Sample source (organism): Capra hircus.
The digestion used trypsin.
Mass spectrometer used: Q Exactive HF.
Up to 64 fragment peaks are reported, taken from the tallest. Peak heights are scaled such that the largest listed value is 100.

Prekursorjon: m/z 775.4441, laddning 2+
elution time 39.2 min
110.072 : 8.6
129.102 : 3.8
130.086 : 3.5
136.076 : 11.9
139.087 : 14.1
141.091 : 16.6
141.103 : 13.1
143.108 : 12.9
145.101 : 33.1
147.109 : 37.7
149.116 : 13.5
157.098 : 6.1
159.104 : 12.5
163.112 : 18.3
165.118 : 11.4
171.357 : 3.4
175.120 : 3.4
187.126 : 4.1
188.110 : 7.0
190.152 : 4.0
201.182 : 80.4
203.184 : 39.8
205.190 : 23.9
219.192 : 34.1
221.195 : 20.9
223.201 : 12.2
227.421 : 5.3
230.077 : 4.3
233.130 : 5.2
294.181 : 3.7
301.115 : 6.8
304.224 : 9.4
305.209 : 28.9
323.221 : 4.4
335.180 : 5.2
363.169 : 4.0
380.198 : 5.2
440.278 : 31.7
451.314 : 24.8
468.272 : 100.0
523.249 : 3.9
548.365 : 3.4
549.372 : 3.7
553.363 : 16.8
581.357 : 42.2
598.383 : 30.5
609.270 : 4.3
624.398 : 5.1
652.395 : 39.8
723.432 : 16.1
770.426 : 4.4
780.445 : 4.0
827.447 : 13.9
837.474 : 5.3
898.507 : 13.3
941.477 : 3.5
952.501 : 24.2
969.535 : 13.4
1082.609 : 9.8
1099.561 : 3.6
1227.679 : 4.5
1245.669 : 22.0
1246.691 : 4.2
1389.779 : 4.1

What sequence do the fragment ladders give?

With a charge of 2+, the precursor at m/z 775.4441 amounts to 1548.874 Da as a neutral molecule.

y ions, from the C-terminus, starting at water plus a proton (19.018):
y1 451.314: +432.296 = K(+304.21)
y2 598.383: +147.069 = F
y4 770.426: +172.043 = a gap (could be D + G, in either order)
y5 827.447: +57.021 = G
y7 969.535: +142.088 = possibly A + A
y8 1082.609: +113.074 = L/I
Remaining mass between the last y ion and MH+: 467.27 = Y with the terminal +304.21

With a proton (1.007) as the starting point, the b ladder from the N-terminus reads:
b1 468.272: +467.265 = Y with the terminal +304.21
b2 581.357: +113.085 = L/I
b3 652.395: +71.038 = A
b4 723.432: +71.037 = A
b5 780.445: +57.013 = G
b6 837.474: +57.029 = G
b7 952.501: +115.027 = D
b8 1099.561: +147.060 = F
Gap between the last b ion and the whole peptide (MH+, less water): 432.31 = K(+304.21)

Answer: the peptide is [iTRAQ8plex]-YLAAGGDFK[iTRAQ8plex], with calculated mass 1548.876 Da. The steps do not tell L from I, so the letters chosen there are not shown by the ladders.

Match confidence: 99%
Labelled peaks:
451.314 y(1)
598.383 y(2)
770.426 y(4)
827.447 y(5)
898.507 y(6)
969.535 y(7)
1082.609 y(8)
468.272 b(1)
581.357 b(2)
652.395 b(3)
723.432 b(4)
780.445 b(5)
837.474 b(6)
952.501 b(7)
1099.561 b(8)
440.278 a(1)
553.363 a(2)
624.398 a(3)
230.077 int(GGD)
301.115 int(AGGD)
136.076 imm. Y
305.209 intact tag